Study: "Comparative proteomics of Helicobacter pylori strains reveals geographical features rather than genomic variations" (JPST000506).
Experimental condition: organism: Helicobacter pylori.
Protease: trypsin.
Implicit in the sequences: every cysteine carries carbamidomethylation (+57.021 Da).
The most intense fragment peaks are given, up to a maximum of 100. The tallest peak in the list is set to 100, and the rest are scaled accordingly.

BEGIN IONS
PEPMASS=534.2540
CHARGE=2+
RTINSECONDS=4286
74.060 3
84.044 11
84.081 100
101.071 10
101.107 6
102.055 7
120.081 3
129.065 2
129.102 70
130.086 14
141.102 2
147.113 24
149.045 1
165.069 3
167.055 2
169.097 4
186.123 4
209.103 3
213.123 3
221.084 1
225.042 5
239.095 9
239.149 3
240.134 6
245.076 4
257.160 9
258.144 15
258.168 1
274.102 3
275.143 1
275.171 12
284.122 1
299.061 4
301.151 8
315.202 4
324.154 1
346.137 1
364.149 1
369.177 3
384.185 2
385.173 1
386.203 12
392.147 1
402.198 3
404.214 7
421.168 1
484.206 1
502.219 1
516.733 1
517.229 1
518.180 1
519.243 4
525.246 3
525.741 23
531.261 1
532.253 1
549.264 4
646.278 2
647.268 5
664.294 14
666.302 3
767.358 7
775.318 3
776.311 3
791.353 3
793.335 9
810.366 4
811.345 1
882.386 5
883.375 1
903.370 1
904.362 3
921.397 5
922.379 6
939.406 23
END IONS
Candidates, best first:
#1 KGDTFDEQK (99%)
Precursor mass error: +0.3 ppm | Bonds covered: 8 of 8 | From protein: Outer membrane protein assembly factor BamA (bamA, O25369) | Position in protein: 165-173 | Taxon: Helicobacter pylori | Precursor neutral mass: 1066.493 Da
Fragment matches: 74.060 (imm(T)), 84.044 (imm(E-H2O)), 84.081 (imm(K-NH3)), 101.071 (imm(Q)), 101.107 (a1), 102.055 (imm(E)), 120.081 (imm(F)), 129.102 (y1-H2O), 130.086 (y1-NH3), 147.113 (y1), 169.097 (b2-NH3), 186.123 (b2), 245.076 (int. DE), 257.160 (y2-H2O), 258.144 (y2-NH3), 274.102 (int. GDT), 275.171 (y2), 284.122 (b3-NH3), 301.151 (b3), 346.137 (int. DTF-H2O), 364.149 (int. DTF), 384.185 (y6 2+), 385.173 (b4-NH3), 386.203 (y3-H2O), 392.147 (int. FDE), 402.198 (b4), 404.214 (y3), 502.219 (y4-NH3), 519.243 (y4), 525.246 (precursor-H2O 2+), 525.741 (precursor-NH3 2+), 531.261 (b5-H2O), 549.264 (b5), 646.278 (b6-H2O), 647.268 (b6-NH3), 664.294 (b6), 666.302 (y5), 767.358 (y6), 775.318 (b7-H2O), 776.311 (b7-NH3), 793.335 (b7), 882.386 (y7), 904.362 (b8-NH3), 921.397 (b8), 922.379 (y8-NH3), 939.406 (y8)